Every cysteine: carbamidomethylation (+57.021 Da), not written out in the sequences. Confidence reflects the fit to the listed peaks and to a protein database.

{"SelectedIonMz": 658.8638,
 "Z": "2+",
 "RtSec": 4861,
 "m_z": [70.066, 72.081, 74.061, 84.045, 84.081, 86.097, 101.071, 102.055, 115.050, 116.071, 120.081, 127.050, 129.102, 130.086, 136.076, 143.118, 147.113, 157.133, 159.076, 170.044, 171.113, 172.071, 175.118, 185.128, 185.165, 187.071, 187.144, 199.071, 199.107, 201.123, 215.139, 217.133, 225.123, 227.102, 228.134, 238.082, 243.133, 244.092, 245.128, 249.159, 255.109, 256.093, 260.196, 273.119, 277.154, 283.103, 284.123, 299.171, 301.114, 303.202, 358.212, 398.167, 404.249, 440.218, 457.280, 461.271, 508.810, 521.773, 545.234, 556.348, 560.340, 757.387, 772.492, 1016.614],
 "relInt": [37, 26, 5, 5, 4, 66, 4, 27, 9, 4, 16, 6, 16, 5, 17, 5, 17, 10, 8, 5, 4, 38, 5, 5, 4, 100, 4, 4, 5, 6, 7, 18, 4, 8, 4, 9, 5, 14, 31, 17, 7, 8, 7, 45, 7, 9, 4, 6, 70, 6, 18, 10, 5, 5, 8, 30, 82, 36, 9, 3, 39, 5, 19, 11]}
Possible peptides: {"GGGEPFLVVGTGVK": "99%"}
Precursor mass error: -0.4 ppm
Matched intensity: 80%
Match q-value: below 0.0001
Protein match: Pre-mRNA-splicing factor RSE1 (CNAG_00464, J9VGV9)
Position in protein: 898-911
Taxon: Cryptococcus neoformans
Neutral mass: 1315.713 Da
Assigned peaks: 147.113 y1; 303.202 y3; 404.249 y4; 461.271 y5; 560.340 y6; 772.492 y8; 1016.614 y10; 508.810 y10++; 115.050 b2; 172.071 b3; 301.114 b4; 398.167 b5; 545.234 b6; 757.387 b8; 129.102 y1-H2O; 130.086 y1-NH3; 283.103 b4-H2O; 273.119 a4; 159.076 internal GT; 187.071 internal GE; 199.107 internal EP-CO; 217.133 internal PF-CO; 227.102 internal EP; 244.092 internal GGE; 245.128 internal PF; 284.123 internal GEP; 358.212 internal PFL; 457.280 internal PFLV; 556.348 internal PFLVV; 70.066 P immonium; 72.081 V immonium; 74.061 T immonium; 84.045 E-H2O immonium; 84.081 K-NH3 immonium; 86.097 L/I immonium; 102.055 E immonium; 120.081 F immonium

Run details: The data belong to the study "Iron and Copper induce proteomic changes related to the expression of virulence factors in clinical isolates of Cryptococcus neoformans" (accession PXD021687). Sample species: Cryptococcus neoformans VNI. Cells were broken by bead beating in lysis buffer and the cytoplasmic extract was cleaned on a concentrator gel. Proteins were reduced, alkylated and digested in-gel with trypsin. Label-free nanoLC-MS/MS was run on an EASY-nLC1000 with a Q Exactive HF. Digest: trypsin. Acquisition was done on Q Exactive HF.